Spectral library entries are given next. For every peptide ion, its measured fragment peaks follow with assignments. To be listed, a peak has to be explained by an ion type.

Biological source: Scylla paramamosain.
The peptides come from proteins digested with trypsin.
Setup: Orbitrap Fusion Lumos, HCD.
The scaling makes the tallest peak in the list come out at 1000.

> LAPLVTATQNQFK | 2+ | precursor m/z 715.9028
(101.071, 255) <imm Q>
(120.081, 1000) <imm F>
(129.102, 525) <y1-H2O>
(130.086, 155) <y1-NH3>
(147.113, 271) <y1>
(157.133, 357) <a2>
(185.128, 277) <b2>
(282.181, 389) <b3>
(294.181, 349) <y2>
(310.212, 450) <PLV internal>
(344.156, 166) <TQN internal>
(371.166, 139) <QNQ internal>
(404.229, 148) <y3-H2O>
(405.213, 310) <y3-NH3>
(411.259, 124) <PLVT internal>
(422.239, 177) <y3>
(472.213, 130) <TQNQ internal>
(519.255, 225) <y4-NH3>
(536.282, 516) <y4>
(647.311, 156) <y5-NH3>
(664.340, 122) <y5>
(765.388, 352) <y6>
(836.424, 287) <y7>
(937.471, 620) <y8>
(1036.541, 315) <y9>
Estimated confidence: very high, 99%